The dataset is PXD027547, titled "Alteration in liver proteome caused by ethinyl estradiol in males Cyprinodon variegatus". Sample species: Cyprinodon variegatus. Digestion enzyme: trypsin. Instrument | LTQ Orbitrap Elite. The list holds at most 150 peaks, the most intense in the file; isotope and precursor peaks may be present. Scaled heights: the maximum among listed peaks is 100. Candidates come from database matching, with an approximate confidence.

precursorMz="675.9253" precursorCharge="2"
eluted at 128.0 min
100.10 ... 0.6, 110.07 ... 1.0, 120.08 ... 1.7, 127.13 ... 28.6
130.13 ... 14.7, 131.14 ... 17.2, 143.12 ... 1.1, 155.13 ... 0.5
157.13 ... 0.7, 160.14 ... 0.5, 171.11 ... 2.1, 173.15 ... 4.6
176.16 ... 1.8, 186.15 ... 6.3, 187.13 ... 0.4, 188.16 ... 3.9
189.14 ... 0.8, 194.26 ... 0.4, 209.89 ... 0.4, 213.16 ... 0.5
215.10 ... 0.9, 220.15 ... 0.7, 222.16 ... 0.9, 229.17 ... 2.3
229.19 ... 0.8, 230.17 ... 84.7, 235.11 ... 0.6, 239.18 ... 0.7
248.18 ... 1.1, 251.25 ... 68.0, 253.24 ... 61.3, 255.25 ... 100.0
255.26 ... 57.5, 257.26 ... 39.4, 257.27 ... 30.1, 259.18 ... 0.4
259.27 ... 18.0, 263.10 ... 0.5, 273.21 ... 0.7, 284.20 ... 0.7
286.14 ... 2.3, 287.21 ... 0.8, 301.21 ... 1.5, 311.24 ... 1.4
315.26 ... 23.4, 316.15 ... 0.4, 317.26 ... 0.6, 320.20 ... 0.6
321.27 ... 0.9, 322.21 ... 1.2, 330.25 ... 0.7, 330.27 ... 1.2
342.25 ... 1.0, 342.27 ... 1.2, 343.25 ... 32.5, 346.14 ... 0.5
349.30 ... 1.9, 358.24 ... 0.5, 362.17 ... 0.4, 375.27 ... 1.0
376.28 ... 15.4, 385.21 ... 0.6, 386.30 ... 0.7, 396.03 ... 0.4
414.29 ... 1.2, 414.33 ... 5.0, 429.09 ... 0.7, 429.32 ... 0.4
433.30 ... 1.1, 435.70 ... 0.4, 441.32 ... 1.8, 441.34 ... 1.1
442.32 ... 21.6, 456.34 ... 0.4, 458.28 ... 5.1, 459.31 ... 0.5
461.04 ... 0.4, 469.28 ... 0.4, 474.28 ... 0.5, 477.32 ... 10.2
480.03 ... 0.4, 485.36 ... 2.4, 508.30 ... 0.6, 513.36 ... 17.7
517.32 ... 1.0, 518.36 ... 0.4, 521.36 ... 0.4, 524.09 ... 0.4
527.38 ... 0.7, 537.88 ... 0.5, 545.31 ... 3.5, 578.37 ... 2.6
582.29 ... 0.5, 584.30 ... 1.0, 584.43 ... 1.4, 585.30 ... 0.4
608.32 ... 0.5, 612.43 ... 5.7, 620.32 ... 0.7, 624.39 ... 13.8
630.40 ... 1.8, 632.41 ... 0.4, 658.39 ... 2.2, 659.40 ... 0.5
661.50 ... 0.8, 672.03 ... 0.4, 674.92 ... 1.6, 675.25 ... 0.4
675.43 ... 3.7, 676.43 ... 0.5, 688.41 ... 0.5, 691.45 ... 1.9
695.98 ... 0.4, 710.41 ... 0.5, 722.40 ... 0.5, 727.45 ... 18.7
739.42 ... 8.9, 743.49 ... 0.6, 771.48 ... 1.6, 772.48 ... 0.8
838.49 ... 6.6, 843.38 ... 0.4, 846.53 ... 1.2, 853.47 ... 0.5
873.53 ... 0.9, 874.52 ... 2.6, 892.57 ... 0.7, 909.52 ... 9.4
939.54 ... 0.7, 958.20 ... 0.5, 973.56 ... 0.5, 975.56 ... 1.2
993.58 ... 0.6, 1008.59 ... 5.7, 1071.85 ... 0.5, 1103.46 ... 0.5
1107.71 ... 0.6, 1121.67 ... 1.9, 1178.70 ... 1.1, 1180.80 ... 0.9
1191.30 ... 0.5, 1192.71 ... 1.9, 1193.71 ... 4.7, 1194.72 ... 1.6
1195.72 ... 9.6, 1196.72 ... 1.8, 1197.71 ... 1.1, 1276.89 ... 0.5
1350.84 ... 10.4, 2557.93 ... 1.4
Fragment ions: 376.28 y1 +K(+229.16); 477.32 y2 +T; 624.39 y3 +F; 739.42 y4 +D; 838.49 y5 +V; 909.52 y6 +A; 1008.59 y7 +V; 343.25 b1 +(+229.16)-L; 442.32 b2 +V; 513.36 b3 +A; 612.43 b4 +V; 727.45 b5 +D; 874.52 b6 +F; 975.56 b7 +T; 459.31 y2-H2O; 722.40 y4-NH3; 315.26 a1; 414.33 a2; 485.36 a3; 584.43 a4; 846.53 a6; 1350.84 precursor; 286.14 AVD internal; 362.17 VDF internal; 385.21 VAVD internal; 120.08 immonium F; 230.17 tag ion; 127.13 reporter ion; 130.13 reporter ion; 131.14 reporter ion
Best match: (+229.16)-LVAVDFTK(+229.16) [0.99]
Modified residues: a TMT 6/10/11-plex tag on the N-terminus and a TMT 6/10/11-plex tag on K8 | Molecular formula: C58[13C]8H109N11[15N]2O16 | Mass error: +2.7 ppm | Bond coverage: 7 of 7 | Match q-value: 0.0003 | From protein: Si:ch211-200p22.4 (A0A3Q2CSR4) | Protein positions: 104-111 | Taxon: Cyprinodon variegatus | Observed mass: 1349.836 Da
Apparently also in the isolation window: (+229.16)-LDSILTTK(+229.16), charge 2, m/z 674.93; its peaks: 458.28 b2; 545.31 b3; 578.37 y3; 658.39 b4; 691.45 y4; 771.48 b5